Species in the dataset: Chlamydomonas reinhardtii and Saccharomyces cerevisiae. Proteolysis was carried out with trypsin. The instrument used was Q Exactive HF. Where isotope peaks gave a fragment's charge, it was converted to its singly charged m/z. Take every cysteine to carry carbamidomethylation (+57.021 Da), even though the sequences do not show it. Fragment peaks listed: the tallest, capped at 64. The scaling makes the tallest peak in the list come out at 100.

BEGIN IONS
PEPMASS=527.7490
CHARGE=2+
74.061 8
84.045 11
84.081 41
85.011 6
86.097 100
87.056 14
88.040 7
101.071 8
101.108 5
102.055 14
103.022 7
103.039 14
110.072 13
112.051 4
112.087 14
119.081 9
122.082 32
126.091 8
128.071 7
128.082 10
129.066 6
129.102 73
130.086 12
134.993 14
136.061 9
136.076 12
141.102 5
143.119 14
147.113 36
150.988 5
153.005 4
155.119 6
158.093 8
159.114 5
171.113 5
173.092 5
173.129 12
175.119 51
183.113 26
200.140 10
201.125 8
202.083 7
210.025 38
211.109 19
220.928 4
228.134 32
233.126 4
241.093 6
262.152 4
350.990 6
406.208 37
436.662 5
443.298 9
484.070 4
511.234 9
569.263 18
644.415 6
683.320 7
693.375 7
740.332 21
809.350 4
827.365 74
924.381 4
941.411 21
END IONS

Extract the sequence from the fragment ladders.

The precursor at m/z 527.7490 with charge 2+ has a neutral mass of 1053.483 Da.

y series read C-terminus first; origin at water plus a proton (19.018):
y1 175.119: +156.101 = R
y2 262.152: +87.033 = S
y4 406.208: +144.056 = a gap that may be G + S (this step gives no order)
y5 569.263: +163.055 = Y
y6 683.320: +114.057 = N
y7 740.332: +57.012 = G
y8 827.365: +87.033 = S
y9 941.411: +114.046 = N
From the final y ion to the whole peptide (MH+): 113.08 = L/I

What the steps support is LNSGNY[144.056]SR; they leave the rest open. Mass does not tell L from I, so L stands for either.

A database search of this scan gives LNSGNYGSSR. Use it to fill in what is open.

144.056 = GS (calculated 144.053)
The peptide's calculated mass is 1053.484 Da.

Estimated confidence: very strong, 99%
What each peak is: 86.097 is Imm-L/I; 87.056 is Imm-N; 112.087 is Imm-R-NH3; 136.076 is Imm-Y; 158.093 is y1-NH3; 175.119 is y1; 200.140 is a2; 202.083 is internal NS; 211.109 is b2-NH3; 228.134 is b2; 262.152 is y2; 406.208 is y4; 569.263 is y5; 683.320 is y6; 740.332 is y7; 809.350 is y8-H2O; 827.365 is y8; 924.381 is y9-NH3; 941.411 is y9